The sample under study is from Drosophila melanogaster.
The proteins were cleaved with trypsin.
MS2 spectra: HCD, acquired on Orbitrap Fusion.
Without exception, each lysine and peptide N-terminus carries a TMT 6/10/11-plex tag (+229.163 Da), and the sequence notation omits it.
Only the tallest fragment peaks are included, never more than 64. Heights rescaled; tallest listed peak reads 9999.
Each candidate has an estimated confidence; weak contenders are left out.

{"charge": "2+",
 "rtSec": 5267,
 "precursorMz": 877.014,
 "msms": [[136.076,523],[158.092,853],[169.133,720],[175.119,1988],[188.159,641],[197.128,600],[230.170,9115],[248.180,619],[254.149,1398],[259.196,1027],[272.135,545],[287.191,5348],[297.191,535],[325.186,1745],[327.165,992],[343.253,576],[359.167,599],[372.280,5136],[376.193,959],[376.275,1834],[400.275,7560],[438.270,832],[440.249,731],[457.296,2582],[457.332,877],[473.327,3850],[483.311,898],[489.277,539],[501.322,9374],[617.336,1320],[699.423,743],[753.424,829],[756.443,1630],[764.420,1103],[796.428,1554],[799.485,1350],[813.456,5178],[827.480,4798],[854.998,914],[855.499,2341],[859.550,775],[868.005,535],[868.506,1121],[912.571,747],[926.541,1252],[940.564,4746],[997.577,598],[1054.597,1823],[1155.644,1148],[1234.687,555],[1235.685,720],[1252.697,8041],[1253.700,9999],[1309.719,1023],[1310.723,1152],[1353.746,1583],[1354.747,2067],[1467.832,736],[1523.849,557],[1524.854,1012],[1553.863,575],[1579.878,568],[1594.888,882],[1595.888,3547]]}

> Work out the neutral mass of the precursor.
1752.013 Da, where the mass equals 2 times (m/z − 1.00728).

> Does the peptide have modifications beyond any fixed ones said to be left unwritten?
No, there is none to report.

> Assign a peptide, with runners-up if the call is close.
#1 GLTPTGALPVGALSGGR (very strong, 99%)

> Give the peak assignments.
ion	m/z
y14+i	1253.70
b3	501.32
intact tag	230.17
y14	1252.70
b2	400.28
b1	287.19
y9	813.46
a2	372.28
b7	827.48
b8	940.56
a3	473.33
y15+i	1354.75
y1	175.12
y12	1054.60
int PVGA	325.19
b6	756.44
y15	1353.75
y9-NH3	796.43
int PVG	254.15
a7	799.49
y7	617.34
y10	926.54
y13	1155.64
a1	259.20
int PTGA	327.17
y4	376.19
b3-H2O	483.31
y1-NH3	158.09
int PVGAL	438.27
a8	912.57
b5	699.42
int PTGAL	440.25
int PV-CO	169.13
y14-H2O+i	1235.69
int PV	197.13
y4-NH3	359.17
y11	997.58
y14-H2O	1234.69
y3-NH3	272.14
y5	489.28
precursor-H2O^2	868.01

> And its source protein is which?
Serine/threonine-protein phosphatase 2B catalytic subunit 1 (CanA1, P48456), residues 493 to 509.

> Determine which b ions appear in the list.
b1, b2, b3, b5, b6, b7 and b8.

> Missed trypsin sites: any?
None.

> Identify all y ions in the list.
y1, y4, y5, y7, y9, y10, y11, y12, y13, y14 and y15.